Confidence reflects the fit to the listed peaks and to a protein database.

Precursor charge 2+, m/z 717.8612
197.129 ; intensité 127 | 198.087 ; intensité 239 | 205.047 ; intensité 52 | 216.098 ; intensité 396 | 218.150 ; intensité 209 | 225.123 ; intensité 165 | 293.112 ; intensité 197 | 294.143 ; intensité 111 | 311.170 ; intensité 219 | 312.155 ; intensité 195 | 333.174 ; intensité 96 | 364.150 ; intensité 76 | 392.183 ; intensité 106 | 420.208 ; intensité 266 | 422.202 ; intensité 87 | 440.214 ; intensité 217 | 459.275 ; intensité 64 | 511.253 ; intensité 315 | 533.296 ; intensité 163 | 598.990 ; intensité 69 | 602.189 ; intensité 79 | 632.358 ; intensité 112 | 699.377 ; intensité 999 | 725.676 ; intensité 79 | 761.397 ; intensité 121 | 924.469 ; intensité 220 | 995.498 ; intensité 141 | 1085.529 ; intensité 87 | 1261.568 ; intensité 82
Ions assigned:
int SQ	216.098
b5	511.253
y4	420.208
int SQ-H2O	198.087
y8	924.469
b4	440.214
y2	218.150
int YE	293.112
b3	312.155
b2	225.123
y5	533.296
y9	995.498
a2	197.129
y7	761.397
y6	632.358
b3-H2O	294.143
int YEV	392.183
y3	333.174
b4-H2O	422.202
b10-NH3	1085.529
int AYE	364.150
First choice: [Gln->pyro-Glu]-QISQAYEVLSDAK
Probability correct: 99%
Mods: cyclisation to pyroglutamate on the N-terminus
Monoisotopic mass: 1433.7038 Da
Precursor mass error: +2.8 ppm
From protein: DnaJ homolog subfamily A member 1 (DNAJA1, P31689)
Location: 47-59

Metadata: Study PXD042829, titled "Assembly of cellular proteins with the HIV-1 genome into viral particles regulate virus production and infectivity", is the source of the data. Sample species: Homo sapiens. The sample: strain: Jurkat Flp-In T-REx; material: GFP-trap immunoprecipitate from cell lysate. Digestion protease: trypsin. Instrument for these spectra: Q Exactive. These are deconvoluted peaks, so an ion of higher charge, the precursor included, can appear at its 1+ m/z.